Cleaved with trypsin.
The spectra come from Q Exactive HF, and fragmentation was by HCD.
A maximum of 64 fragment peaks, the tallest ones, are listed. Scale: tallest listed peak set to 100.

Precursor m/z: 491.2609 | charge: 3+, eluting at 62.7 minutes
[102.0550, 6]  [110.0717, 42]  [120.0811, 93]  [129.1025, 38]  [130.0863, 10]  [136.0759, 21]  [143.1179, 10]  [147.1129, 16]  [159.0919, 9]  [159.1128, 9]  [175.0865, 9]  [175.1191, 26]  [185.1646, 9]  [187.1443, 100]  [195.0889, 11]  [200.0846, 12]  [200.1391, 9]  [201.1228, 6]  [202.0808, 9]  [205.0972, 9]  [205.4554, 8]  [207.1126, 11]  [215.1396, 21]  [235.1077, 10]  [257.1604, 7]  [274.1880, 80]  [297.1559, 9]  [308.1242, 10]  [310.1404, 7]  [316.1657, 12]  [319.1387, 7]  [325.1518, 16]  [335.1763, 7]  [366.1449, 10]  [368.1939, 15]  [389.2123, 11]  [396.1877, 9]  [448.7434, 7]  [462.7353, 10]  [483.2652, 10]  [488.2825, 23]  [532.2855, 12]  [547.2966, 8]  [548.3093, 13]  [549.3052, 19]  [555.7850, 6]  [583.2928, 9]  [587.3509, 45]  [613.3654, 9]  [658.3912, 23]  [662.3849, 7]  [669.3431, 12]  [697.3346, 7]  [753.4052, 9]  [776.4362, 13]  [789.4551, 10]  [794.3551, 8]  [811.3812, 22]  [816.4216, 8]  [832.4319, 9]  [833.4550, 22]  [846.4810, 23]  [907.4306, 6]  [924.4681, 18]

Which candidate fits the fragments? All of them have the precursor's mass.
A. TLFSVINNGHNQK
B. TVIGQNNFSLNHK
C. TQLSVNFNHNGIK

Answer: A
Match counts for b and y ions: 10 for A, 2 for B and 2 for C.

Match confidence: 0.99
Explained peaks:
imm H: 110.0717
imm F: 120.0811
y1-H2O: 129.1025
y1-NH3: 130.0863
y1: 147.1129
a2: 187.1443
b2: 215.1396
y2-H2O: 257.1604
y3: 389.2123
y8++: 462.7353
b5: 548.3093
y10++: 555.7850
y5: 583.2928
y6: 697.3346
y7-NH3: 794.3551
y7: 811.3812
y8-NH3: 907.4306
y8: 924.4681